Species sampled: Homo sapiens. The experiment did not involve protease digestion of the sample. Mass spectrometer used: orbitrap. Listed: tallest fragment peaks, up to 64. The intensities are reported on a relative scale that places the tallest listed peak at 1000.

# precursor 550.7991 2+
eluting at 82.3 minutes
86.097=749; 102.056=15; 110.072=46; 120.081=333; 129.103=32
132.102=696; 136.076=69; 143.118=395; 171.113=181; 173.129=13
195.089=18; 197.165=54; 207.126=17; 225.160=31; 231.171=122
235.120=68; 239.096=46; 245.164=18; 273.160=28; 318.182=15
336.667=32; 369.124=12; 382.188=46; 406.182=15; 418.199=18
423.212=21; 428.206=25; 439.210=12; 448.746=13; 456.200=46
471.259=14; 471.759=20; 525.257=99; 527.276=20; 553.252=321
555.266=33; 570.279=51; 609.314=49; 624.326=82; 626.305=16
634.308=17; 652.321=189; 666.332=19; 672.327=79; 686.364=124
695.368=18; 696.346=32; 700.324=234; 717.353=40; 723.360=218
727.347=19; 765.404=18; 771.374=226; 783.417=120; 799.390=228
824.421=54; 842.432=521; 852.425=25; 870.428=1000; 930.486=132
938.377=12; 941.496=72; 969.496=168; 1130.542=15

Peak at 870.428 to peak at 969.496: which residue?
The residue mass of valine (V) is 99.068, which matches the gap of 99.068.

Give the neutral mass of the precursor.
1099.584 Da, the result of (m/z minus 1.00728) times 2.

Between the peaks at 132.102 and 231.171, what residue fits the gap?
It works out to 99.069, which fits valine (V) (residue mass 99.068).

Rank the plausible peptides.
AVFPHGGGFVL
Est. probability: 99%

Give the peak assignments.
870.428 → b(9)
86.097 → immonium L/I
132.102 → y(1)
842.432 → a(9)
143.118 → a(2)
120.081 → immonium F
553.252 → int PHGGGF
723.360 → b(8)
171.113 → b(2)
969.496 → b(10)
930.486 → y(9)
686.364 → y(7)
231.171 → y(2)
783.417 → y(8)
941.496 → a(10)
235.120 → int PH
609.314 → b(6)
110.072 → immonium H
382.188 → int FPH
852.425 → b(9)-H2O
666.332 → b(7)
195.089 → int HG
695.368 → a(8)
207.126 → int PH-CO
406.182 → int PHGGG
318.182 → b(3)
439.210 → int FPHG

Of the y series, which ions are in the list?
y1, y2, y7, y8 and y9.

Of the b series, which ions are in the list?
b2, b3, b6, b7, b8, b9 and b10.